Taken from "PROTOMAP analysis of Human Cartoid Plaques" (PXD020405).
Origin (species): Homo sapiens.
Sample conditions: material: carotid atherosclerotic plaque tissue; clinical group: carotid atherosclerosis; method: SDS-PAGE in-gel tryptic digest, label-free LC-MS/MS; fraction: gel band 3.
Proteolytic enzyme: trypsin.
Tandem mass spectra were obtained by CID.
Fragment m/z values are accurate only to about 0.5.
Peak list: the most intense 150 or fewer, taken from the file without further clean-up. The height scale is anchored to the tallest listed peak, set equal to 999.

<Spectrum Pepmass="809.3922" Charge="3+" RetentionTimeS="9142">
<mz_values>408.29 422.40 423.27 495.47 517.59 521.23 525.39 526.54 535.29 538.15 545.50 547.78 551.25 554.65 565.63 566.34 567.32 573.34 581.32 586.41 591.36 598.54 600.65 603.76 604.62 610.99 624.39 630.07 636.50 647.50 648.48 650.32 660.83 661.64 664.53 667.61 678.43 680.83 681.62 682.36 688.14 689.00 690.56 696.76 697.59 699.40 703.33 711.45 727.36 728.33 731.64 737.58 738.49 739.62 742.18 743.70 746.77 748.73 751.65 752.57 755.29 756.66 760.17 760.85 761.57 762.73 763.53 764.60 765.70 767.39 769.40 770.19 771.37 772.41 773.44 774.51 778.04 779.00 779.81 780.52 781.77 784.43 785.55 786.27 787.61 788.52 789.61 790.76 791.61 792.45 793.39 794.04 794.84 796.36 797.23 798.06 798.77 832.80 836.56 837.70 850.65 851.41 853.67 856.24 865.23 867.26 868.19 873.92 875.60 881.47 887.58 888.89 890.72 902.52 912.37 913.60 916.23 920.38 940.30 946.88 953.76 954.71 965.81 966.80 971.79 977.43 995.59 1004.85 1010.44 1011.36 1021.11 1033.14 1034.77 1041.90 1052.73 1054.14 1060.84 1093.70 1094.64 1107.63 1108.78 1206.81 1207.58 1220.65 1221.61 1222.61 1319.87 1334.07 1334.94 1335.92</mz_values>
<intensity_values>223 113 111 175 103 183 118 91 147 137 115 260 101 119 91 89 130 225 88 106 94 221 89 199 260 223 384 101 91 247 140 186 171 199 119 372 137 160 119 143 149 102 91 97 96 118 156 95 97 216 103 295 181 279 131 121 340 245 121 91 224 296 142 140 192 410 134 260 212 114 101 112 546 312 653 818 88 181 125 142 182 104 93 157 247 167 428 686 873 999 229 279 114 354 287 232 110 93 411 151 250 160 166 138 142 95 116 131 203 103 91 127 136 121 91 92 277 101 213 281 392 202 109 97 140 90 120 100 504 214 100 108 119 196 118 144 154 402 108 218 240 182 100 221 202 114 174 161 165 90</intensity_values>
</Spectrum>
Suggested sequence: VSVLC(pam)QENYLIQEGEEITC(cam)K
Confidence in the match: 70%
Interpreted peaks: 408.29 y3, 521.23 y4, 650.32 y5, 836.56 y7, 1093.70 y9, 603.76 y10(2+), 573.34 b5, 1107.63 b9, 1220.65 b10, 610.99 b10(2+), 667.61 b11(2+), 796.36 b13(2+), 953.76 b16(2+), 1010.44 b17(2+), 837.70 y7 iso1, 1094.64 y9 iso1, 1221.61 b10 iso1